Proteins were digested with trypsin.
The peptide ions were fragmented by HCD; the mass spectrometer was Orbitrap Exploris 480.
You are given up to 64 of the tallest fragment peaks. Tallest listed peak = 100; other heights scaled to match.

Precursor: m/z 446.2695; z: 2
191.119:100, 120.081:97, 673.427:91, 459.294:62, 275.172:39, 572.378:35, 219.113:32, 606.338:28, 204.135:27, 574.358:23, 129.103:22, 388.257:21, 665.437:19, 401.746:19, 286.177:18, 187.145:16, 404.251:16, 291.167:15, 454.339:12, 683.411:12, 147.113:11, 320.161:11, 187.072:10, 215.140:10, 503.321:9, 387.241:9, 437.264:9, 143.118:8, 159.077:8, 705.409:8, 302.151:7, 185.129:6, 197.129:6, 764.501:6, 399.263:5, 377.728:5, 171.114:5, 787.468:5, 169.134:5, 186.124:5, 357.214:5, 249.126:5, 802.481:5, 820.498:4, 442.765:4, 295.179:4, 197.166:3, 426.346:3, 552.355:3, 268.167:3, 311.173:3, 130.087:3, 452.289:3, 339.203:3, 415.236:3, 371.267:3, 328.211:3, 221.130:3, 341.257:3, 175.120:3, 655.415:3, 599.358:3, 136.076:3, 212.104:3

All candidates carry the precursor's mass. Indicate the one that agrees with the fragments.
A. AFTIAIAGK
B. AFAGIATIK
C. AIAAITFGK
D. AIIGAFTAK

Option: A; peptide: AFTIAIAGK. b and y ions with a match: 10 for A, 4 for B, 4 for C and 3 for D.

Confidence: 0.99
Peaks accounted for: a2 = 191.119; immonium F = 120.081; y7 = 673.427; y5 = 459.294; y3 = 275.172; y6 = 572.378; b2 = 219.113; y2 = 204.135; y1-H2O = 129.103; y4 = 388.257; y8-H2O 2+ = 401.746; TIA internal = 286.177; TI-CO internal = 187.145; y1 = 147.113; b3 = 320.161; TI internal = 215.140; precursor-H2O 2+ = 437.264; b3-H2O = 302.151; IA internal = 185.129; TI-H2O internal = 197.129; TIAI internal = 399.263; y2-H2O = 186.124; FT internal = 249.126; y8-H2O = 802.481; y8 = 820.498; TIA-H2O internal = 268.167; y1-NH3 = 130.087; b4-H2O = 415.236; y7-H2O 2+ = 328.211; FT-CO internal = 221.130; y7-H2O = 655.415; b6-H2O = 599.358
Further peaks fit a co-eluting peptide: KVIIPGGVAVLSGK/3 at m/z 446.62, with y3 = 291.167; b3 = 341.257; y4 = 404.251; b4 = 454.339; y5 = 503.321; y6 = 574.358; b7 = 665.437; b8 = 764.501; y9 = 787.468